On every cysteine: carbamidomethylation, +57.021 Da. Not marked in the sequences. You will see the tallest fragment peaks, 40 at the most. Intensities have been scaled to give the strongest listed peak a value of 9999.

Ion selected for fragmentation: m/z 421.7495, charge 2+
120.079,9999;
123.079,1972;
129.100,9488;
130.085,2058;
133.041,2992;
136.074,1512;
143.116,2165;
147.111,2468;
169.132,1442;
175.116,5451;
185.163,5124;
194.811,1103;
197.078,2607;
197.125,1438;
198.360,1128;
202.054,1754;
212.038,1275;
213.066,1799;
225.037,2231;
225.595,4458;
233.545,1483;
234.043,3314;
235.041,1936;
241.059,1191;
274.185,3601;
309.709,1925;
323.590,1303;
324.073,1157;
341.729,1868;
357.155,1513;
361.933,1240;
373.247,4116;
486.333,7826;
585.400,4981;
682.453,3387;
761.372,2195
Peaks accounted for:
- 133.041: a1
- 175.116: y1
- 274.185: y2
- 341.729: y6++
- 357.155: b3
- 373.247: y3
- 486.333: y4
- 585.400: y5
- 682.453: y6
Sequence: CPVLVVR
Match confidence: almost certain, 99%
Modifications: only the fixed ones
Molecular formula: C37H67N11O9S
Mass error: +0.1 ppm
Explained intensity: 34%
Backbone bonds with an ion: 6 of 6
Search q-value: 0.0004
Organism: Arabidopsis thaliana
Stretches of unproven order: none

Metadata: The sample was taken from Arabidopsis thaliana. Digested with trypsin. The measurements used Orbitrap Exploris 480 as the mass spectrometer and HCD for fragmentation.